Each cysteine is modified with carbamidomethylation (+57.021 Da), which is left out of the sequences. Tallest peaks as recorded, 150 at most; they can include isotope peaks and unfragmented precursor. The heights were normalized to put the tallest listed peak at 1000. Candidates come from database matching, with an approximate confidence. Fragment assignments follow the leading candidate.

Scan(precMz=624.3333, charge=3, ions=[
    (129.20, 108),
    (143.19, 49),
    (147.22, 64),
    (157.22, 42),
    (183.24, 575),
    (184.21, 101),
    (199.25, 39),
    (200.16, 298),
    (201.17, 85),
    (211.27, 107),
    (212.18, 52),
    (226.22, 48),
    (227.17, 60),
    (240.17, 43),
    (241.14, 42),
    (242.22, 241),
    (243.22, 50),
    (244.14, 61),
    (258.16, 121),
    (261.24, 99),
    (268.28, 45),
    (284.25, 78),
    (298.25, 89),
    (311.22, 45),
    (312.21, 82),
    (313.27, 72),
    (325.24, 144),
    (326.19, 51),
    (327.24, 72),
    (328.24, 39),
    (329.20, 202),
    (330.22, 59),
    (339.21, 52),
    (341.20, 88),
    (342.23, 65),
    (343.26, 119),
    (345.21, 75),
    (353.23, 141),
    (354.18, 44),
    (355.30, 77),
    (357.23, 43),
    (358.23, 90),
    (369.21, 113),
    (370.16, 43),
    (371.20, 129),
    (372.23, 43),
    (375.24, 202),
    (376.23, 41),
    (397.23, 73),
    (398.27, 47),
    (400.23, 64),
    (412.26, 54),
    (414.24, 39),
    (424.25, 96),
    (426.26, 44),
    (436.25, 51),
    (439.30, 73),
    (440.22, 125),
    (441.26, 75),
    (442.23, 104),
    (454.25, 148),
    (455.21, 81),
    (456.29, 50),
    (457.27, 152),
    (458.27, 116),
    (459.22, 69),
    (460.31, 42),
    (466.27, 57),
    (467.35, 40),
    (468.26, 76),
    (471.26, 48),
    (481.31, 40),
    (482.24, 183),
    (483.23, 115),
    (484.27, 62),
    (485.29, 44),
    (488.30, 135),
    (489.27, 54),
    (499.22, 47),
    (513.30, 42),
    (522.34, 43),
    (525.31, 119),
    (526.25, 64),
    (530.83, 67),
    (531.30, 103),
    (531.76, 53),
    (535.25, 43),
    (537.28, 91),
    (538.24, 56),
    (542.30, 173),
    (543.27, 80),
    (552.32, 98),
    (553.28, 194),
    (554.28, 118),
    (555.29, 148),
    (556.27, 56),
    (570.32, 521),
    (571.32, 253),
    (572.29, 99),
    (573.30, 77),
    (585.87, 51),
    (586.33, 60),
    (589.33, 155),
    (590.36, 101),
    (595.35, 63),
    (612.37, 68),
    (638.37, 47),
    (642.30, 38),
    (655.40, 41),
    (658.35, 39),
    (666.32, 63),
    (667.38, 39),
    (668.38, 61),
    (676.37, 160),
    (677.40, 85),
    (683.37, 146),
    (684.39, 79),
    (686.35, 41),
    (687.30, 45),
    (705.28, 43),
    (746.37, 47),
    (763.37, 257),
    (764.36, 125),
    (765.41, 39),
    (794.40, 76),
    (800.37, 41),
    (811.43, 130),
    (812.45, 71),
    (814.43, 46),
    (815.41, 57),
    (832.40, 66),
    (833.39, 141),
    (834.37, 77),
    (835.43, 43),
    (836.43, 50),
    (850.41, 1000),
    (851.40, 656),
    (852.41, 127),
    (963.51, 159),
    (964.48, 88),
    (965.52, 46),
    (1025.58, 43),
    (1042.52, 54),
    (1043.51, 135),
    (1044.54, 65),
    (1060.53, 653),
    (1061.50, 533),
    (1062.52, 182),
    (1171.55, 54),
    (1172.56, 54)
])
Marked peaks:
- y2+ +NK, 261.24
- y3+ +N, 375.24
- y4+ +L, 488.30
- y5+ +T, 589.33
- y6+ +S, 676.37
- y7+ +S, 763.37
- y8+ +S, 850.41
- y9+ +I, 963.51
- y9++, 482.24
- y10+ +P, 1060.53
- y10++, 530.83
- y16++, 836.43
- b2+ +AQ, 200.16
- b3+ +E, 329.20
- b4+ +A, 400.23
- b5+ +G, 457.27
- b6+ +I, 570.32
- b7+ +L, 683.37
- b8+ +Q, 811.43
- b11++ +PIS, 555.29
- y3-H2O+, 357.23
- y4-NH3+, 471.26
- y6-H2O+, 658.35
- y7-NH3+, 746.37
- y8-H2O+, 832.40
- y8-NH3+, 833.39
- y10-NH3+, 1043.51
- b5-NH3+, 440.22
- b6-H2O+, 552.32
- b6-NH3+, 553.28
- b7-NH3+, 666.32
- b8-NH3+, 794.40
- a6+, 542.30
- y3+ M+1, 376.23
- y4+ M+1, 489.27
- y6+ M+1, 677.40
- b7+ M+1, 684.39
- y7+ M+1, 764.36
- b8+ M+1, 812.45
- y8-NH3+ M+1, 834.37
- y8+ M+1, 851.40
- y9+ M+1, 964.48
- y10-NH3+ M+1, 1044.54
- y10+ M+1, 1061.50
Suggested sequence: AQEAGILQPISSSTLNNK
Reliability: 99%
PTMs: none | Calculated mass: 1869.9796 Da | Precursor mass error: -0.8 ppm | Intensity explained: 49% | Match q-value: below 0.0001 | Protein match: Extracellular solute-binding protein, family 1 (Tery_3377, Q10Z45) | Protein positions: 99-116 | Order not fixed by the main ion series: A1-Q2, N17-K18

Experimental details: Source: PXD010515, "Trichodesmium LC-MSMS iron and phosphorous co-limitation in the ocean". The sample comes from Trichodesmium erythraeum IMS101. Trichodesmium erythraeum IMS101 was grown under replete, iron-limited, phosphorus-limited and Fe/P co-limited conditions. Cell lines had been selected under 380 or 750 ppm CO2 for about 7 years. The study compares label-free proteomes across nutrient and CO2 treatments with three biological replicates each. Sample conditions: strain: IMS101. Proteins were proteolysed with trypsin. MS instrument: Orbitrap Fusion. Fragment tolerance: 0.5 m/z.